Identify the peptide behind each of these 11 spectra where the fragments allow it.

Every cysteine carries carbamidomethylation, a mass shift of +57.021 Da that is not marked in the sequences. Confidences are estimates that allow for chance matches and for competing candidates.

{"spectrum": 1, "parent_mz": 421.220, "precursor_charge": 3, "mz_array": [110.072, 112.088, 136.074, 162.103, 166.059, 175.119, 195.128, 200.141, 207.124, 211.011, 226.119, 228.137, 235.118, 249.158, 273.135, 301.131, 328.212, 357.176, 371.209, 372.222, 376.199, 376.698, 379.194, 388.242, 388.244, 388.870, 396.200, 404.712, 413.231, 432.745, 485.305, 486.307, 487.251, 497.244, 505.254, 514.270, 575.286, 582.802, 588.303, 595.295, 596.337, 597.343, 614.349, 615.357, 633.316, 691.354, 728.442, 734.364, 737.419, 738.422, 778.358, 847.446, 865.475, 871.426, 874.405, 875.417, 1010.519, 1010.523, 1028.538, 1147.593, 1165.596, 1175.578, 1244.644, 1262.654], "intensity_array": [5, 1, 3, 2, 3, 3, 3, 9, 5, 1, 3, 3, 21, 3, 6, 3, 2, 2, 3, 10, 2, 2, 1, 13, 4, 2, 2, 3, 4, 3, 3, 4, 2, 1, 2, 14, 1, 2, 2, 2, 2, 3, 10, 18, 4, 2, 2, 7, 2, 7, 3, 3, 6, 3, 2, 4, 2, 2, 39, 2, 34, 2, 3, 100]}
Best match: unknown

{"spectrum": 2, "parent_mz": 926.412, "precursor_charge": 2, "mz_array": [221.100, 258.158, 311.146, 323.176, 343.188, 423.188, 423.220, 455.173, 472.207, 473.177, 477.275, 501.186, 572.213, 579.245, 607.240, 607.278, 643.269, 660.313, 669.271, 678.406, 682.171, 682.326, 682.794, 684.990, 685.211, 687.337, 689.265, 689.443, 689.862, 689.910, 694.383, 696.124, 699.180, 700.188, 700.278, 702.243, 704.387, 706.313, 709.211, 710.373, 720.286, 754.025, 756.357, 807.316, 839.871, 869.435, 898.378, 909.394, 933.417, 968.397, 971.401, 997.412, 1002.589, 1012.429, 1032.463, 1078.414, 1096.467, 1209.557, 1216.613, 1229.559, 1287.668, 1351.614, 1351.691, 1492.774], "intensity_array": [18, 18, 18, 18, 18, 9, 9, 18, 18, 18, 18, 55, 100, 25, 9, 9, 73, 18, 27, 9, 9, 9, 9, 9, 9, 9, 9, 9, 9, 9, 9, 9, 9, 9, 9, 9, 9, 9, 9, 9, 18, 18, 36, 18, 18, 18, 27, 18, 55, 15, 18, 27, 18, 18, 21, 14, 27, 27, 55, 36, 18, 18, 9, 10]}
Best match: no peptide assigned

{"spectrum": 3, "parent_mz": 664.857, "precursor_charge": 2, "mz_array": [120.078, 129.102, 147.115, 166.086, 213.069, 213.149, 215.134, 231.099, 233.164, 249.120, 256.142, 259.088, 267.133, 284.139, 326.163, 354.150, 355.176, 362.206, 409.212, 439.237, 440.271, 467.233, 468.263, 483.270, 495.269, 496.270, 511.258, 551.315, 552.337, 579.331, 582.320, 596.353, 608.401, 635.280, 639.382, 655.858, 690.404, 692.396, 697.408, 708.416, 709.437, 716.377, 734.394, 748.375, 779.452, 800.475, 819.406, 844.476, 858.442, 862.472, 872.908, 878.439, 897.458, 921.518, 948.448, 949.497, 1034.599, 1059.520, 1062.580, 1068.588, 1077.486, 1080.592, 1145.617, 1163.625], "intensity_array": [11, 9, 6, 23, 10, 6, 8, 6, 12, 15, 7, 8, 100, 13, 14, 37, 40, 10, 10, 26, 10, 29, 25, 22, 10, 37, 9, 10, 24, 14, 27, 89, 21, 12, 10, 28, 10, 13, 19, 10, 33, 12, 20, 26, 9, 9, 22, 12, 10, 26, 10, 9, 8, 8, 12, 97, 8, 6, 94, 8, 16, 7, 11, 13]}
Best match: unassigned

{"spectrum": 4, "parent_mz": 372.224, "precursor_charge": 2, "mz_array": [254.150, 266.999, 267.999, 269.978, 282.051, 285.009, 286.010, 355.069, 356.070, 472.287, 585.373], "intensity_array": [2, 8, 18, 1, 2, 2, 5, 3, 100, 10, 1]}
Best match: ASLPSIR - more likely than not, 80%
Peak labels: 254.15 is b3-H2O | 472.29 is y4 | 585.37 is y5

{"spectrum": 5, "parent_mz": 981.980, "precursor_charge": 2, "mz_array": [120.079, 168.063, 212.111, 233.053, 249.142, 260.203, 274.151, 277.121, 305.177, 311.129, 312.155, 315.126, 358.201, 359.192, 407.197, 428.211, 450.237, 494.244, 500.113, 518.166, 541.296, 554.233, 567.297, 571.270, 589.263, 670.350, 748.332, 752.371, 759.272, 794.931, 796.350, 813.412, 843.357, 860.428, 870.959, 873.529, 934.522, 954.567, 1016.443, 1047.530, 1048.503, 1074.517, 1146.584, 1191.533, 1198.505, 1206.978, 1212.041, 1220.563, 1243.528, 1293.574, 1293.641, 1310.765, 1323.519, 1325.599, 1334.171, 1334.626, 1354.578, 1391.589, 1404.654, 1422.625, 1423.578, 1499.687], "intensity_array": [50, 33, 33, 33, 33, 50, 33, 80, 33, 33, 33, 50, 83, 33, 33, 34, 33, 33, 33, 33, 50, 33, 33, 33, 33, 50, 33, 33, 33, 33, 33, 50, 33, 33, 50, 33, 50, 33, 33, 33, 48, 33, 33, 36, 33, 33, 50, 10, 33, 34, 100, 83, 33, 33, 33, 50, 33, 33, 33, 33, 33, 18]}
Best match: IAQDLEM(ox)YGINYFEIK - more likely than not, 70%
Peak labels: 120.08 is immonium F | 428.21 is b4 | 541.30 is b5 | 670.35 is b6 | 813.41 is y6 | 1146.58 is y9 | 1293.64 is y10 | 1404.65 is y11-H2O

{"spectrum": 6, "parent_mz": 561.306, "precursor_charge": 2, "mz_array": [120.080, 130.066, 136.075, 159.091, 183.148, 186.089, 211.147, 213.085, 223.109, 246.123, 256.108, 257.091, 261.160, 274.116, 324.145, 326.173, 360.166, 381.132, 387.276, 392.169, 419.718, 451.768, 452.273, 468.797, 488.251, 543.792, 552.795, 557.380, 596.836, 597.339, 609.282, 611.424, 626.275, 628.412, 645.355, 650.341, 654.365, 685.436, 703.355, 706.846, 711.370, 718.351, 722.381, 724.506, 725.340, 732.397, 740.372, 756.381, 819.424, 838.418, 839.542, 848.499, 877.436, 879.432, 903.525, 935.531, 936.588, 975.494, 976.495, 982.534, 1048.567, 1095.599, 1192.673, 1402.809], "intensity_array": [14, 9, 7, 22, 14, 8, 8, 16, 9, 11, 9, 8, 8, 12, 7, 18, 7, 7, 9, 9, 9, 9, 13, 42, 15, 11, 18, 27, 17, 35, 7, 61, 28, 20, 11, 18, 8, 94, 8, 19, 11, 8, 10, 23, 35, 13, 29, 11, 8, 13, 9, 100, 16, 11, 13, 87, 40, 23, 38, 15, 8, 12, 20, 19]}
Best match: WSYGAGIVLR - highly likely, 90%
Mods: none; Bond coverage: 6 of 9
Peak labels: 136.08 is immonium Y | 159.09 is immonium W | 186.09 is int GAG | 246.12 is a2 | 256.11 is b2-H2O | 274.12 is b2 | 387.28 is y3 | 552.80 is parent-NH3(2+) | 557.38 is y5 | 628.41 is y6 | 685.44 is y7 | 848.50 is y8 | 935.53 is y9

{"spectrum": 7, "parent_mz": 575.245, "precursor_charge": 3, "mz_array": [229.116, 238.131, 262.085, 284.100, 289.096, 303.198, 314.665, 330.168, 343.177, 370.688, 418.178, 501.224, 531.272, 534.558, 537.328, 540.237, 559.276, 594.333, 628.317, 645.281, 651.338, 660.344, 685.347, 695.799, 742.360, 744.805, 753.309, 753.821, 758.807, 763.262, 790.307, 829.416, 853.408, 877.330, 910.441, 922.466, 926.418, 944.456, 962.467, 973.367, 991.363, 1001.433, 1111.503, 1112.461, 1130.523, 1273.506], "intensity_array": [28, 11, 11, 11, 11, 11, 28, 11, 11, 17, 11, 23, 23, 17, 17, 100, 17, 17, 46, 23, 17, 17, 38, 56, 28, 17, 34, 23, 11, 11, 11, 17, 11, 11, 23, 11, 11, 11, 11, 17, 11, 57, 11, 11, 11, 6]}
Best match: none found

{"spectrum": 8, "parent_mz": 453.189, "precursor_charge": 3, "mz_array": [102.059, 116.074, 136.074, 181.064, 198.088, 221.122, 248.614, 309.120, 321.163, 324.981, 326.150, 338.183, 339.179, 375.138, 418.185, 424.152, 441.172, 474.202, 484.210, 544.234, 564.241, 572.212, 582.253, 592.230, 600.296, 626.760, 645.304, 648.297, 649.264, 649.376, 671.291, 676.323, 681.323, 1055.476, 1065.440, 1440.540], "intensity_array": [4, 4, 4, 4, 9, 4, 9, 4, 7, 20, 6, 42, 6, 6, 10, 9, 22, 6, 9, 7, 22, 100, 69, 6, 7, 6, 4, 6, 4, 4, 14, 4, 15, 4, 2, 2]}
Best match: unassigned

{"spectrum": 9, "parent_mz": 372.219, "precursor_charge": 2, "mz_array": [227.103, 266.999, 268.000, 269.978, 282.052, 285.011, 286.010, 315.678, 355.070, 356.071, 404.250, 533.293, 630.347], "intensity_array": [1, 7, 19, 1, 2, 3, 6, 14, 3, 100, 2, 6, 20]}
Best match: LPEVSAK - highly likely, 85%
Mods: none; Bond coverage: 3 of 6; Protein match: A-kinase anchoring protein 4 (AKAP4, A0A286ZWH7); Location: 813-819
Peak labels: 315.68 is y6(2+) | 404.25 is y4 | 533.29 is y5 | 630.35 is y6

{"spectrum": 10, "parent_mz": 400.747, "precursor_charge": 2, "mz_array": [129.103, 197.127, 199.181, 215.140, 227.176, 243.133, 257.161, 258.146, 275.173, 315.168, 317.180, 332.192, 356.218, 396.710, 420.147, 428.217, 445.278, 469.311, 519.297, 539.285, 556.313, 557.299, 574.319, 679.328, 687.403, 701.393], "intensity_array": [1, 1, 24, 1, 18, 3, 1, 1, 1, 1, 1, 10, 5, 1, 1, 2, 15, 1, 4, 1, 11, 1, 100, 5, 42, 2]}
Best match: LLEIGQK - highly likely, 90%
Mods: none; Bond coverage: 5 of 6; Protein match: Leucine zipper protein 2 (LUZP2, A0A8D0WZU1); Location: 76-82
Peak labels: 129.10 is y1-H2O | 199.18 is a2 | 215.14 is int LE-CO | 227.18 is b2 | 243.13 is int LE | 257.16 is y2-H2O | 258.15 is y2-NH3 | 275.17 is y2 | 315.17 is y3-NH3 | 332.19 is y3 | 356.22 is b3 | 428.22 is int EIGQ | 445.28 is y4 | 556.31 is y5-H2O | 557.30 is y5-NH3 | 574.32 is y5 | 687.40 is y6

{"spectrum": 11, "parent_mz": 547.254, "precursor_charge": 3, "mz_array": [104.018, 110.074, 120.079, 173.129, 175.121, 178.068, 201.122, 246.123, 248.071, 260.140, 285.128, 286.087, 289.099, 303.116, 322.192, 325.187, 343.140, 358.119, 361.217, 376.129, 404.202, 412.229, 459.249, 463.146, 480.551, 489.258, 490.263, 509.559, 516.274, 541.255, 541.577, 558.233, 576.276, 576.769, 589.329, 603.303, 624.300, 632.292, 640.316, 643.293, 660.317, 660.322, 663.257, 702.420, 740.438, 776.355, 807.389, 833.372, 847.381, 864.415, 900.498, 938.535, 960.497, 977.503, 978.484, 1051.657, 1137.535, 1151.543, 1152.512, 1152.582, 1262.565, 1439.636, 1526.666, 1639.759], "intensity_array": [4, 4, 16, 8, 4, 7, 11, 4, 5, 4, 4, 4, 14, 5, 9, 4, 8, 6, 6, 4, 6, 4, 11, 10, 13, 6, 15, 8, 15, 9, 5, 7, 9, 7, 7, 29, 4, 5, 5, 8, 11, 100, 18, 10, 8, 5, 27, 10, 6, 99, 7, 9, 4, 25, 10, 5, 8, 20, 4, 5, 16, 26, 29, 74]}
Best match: not identified

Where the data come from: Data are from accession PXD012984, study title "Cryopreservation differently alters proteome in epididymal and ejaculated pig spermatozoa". The sample was taken from Sus scrofa domesticus. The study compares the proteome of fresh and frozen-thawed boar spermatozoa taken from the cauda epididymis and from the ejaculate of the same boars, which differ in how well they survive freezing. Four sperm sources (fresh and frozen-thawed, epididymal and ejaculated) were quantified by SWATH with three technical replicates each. Sperm pellets extracted in urea/thiourea/CHAPS buffer, cleaned by 1D SDS-PAGE, in-gel trypsin digestion; nanoLC C18 180 min gradient on TripleTOF 5600, data-dependent acquisition for the spectral library and SWATH for quantification. Conditions of this sample: material: spermatozoa. For digestion, trypsin was used. The instrument in this experiment was TripleTOF 5600.